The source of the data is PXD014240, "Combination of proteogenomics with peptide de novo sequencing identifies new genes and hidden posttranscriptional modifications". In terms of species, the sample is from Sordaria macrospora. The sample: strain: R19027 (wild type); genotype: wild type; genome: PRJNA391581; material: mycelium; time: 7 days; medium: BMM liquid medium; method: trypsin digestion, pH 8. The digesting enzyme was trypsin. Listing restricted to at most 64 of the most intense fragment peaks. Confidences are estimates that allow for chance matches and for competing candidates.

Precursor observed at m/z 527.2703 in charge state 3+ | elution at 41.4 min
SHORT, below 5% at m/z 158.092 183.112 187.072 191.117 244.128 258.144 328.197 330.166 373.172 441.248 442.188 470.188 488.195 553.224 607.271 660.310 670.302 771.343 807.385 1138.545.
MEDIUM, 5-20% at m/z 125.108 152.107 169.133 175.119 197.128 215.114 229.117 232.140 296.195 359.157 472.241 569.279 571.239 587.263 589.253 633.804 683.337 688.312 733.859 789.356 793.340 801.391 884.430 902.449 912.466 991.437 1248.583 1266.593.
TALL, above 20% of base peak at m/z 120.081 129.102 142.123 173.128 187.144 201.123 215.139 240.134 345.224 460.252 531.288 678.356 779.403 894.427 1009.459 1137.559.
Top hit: LTVEKDDTFADLGR, very high, 99%
Modifications: none
Calculated monoisotopic mass: 1578.7890 Da
Precursor mass error: +0.1 ppm
Backbone bonds with an ion: 13 of 13
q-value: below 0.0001
Protein match: Nuclear protein localization protein 4 (SMACR_04337, A0A8S9A514)
Taxon: Sordaria macrospora
Stretches of unproven order: none
Fragment assignments: imm F at 120.081 | y1-NH3 at 158.092 | internal TV-CO at 173.128 | y1 at 175.119 | internal TV-H2O at 183.112 | internal AD at 187.072 | a2 at 187.144 | b2-H2O at 197.128 | internal TV at 201.123 | y2-NH3 at 215.114 | b2 at 215.139 | internal VE at 229.117 | y2 at 232.140 | internal EK-H2O at 240.134 | internal KD at 244.128 | internal EK at 258.144 | b3-H2O at 296.195 | y3-NH3 at 328.197 | internal TVE at 330.166 | y3 at 345.224 | internal KDD at 359.157 | internal EKD at 373.172 | y4 at 460.252 | internal VEKD at 472.241 | internal EKDD at 488.195 | y5 at 531.288 | y10^2 at 569.279 | y11^2 at 633.804 | y6 at 678.356 | y12^2 at 683.337 | y13^2 at 733.859 | y7 at 779.403 | b7 at 801.391 | b8-H2O at 884.430 | y8 at 894.427 | b8 at 902.449 | y9-H2O at 991.437 | y9 at 1009.459 | y10 at 1137.559 | y11-H2O at 1248.583 | y11 at 1266.593